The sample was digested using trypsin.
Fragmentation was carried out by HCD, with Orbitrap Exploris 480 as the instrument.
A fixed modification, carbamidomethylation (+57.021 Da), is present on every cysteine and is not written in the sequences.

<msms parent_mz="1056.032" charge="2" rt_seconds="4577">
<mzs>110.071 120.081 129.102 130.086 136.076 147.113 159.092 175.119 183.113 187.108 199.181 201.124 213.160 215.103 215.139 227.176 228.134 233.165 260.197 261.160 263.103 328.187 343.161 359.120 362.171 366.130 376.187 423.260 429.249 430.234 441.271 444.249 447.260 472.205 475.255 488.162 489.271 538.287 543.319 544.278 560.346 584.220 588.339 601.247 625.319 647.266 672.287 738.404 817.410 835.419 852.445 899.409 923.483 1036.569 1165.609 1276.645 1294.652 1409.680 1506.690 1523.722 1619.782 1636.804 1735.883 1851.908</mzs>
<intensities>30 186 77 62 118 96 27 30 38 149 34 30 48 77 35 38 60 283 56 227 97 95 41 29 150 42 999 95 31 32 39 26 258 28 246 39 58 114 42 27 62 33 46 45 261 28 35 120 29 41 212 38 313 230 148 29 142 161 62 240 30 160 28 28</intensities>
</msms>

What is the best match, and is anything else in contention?
LFDVLNDEELANLSDYLK (very strong)

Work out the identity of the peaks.
imm. F = 120.08, y1-H2O = 129.10, y1-NH3 = 130.09, imm. Y = 136.08, y1 = 147.11, int. LS-H2O = 183.11, int. DV-CO = 187.11, int. LS = 201.12, int. VL = 213.16, int. DV = 215.10, int. LN = 228.13, a2 = 233.17, y2 = 260.20, b2 = 261.16, int. FD = 263.10, int. DVL = 328.19, int. LND = 343.16, int. NDE = 359.12, int. FDV = 362.17, int. SDY = 366.13, b3 = 376.19, y3 = 423.26, a4 = 447.26, int. LNDE = 472.21, b4 = 475.26, int. NDEE = 488.16, y4 = 538.29, a5 = 560.35, b5 = 588.34, y5 = 625.32, y6 = 738.40, b7 = 817.41, y7-NH3 = 835.42, y7 = 852.45, y8 = 923.48, y9 = 1036.57, y10 = 1165.61, y11-H2O = 1276.65, y11 = 1294.65, y12 = 1409.68, y13-NH3 = 1506.69, y13 = 1523.72, y14-NH3 = 1619.78, y14 = 1636.80, y15 = 1735.88

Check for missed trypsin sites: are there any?
No, none.